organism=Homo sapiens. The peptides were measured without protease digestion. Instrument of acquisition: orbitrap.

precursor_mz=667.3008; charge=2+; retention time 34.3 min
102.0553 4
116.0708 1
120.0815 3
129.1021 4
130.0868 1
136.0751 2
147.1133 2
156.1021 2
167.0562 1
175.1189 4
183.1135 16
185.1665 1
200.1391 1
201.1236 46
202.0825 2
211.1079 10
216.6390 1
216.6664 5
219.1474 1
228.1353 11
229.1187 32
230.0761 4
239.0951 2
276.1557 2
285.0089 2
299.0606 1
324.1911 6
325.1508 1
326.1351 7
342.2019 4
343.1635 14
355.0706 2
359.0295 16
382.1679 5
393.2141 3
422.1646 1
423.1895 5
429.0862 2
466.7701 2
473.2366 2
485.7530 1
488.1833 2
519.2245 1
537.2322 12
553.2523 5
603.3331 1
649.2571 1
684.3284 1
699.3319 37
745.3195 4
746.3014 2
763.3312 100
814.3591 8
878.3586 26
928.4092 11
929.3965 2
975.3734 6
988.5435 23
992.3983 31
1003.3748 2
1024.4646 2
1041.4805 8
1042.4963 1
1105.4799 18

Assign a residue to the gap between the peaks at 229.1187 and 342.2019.
The difference is 113.0832, which corresponds to leucine or isoleucine (L/I), residue mass 113.0841.

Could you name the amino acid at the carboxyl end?
K = lysine.

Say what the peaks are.
147.1133 (y(1)), 276.1557 (y(2)), 423.1895 (y(3)), 537.2322 (y(4)), 763.3312 (y(6)), 382.1679 (y(6)²⁺), 878.3586 (y(7)), 992.3983 (y(8)), 1105.4799 (y(9)), 553.2523 (y(9)²⁺), 229.1187 (b(2)), 342.2019 (b(3)), 129.1021 (y(1)-H2O), 130.0868 (y(1)-NH3), 473.2366 (y(4)-CH4SO), 519.2245 (y(4)-H2O), 649.2571 (y(5)-NH3), 699.3319 (y(6)-CH4SO), 745.3195 (y(6)-H2O), 746.3014 (y(6)-NH3), 814.3591 (y(7)-CH4SO), 975.3734 (y(8)-NH3), 488.1833 (y(8)-NH3²⁺), 1041.4805 (y(9)-CH4SO), 211.1079 (b(2)-H2O), 324.1911 (b(3)-H2O), 102.0553 (a(1)), 201.1236 (a(2)), 200.1391 (int LN-CO), 202.0825 (int ND-CO), 228.1353 (int LN), 230.0761 (int ND), 343.1635 (int LND)

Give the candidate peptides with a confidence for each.
* EVLNDPENM[Oxidation]EK	99%

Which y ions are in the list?
y1, y2, y3, y4, y6, y7, y8 and y9.

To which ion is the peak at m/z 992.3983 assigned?
That peak, m/z 992.3983, is y(8): the last 8 residues (NDPENMEK), charge 1+.

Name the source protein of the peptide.
Kinesin light chain 1 (KLC1, Q07866), residues 508 to 518.